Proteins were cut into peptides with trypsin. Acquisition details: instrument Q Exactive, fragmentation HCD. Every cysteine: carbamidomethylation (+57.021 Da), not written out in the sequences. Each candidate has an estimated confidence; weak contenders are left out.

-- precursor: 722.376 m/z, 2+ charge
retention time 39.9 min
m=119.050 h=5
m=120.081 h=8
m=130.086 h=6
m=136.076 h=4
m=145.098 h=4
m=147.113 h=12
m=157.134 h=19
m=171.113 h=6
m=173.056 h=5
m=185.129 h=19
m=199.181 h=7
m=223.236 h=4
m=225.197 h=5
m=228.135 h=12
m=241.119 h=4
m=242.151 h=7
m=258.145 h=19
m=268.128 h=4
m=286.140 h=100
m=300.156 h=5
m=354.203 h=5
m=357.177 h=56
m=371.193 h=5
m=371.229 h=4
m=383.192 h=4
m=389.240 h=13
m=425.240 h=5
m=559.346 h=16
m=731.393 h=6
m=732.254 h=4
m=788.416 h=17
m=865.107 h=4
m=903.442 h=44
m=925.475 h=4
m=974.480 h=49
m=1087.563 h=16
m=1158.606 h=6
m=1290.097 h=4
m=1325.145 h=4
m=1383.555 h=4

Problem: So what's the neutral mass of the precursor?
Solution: 1442.737 Da, i.e. (m/z − 1.00728) × 2.

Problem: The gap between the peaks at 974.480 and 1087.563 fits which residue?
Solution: It works out to 113.083, which fits leucine or isoleucine (L/I) (residue mass 113.084).

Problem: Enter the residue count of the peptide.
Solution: Residue count: 15.

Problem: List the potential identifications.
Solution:
* DGLALAN[Deamidated]GGDGIELK, 0.99

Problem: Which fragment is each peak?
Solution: y1 147.11 | y3 389.24 | y5 559.35 | y7 731.39 | y8 788.42 | y9 903.44 | y10 974.48 | y11 1087.56 | y12 1158.61 | b2 173.06 | b3 286.14 | b4 357.18 | y1-NH3 130.09 | y3-H2O 371.23 | b3-H2O 268.13 | a3 258.15 | internal LA-CO 157.13 | internal GL 171.11 | internal LA 185.13 | internal GLA 242.15 | internal LAN[Deamidated] 300.16 | internal ALAN[Deamidated] 371.19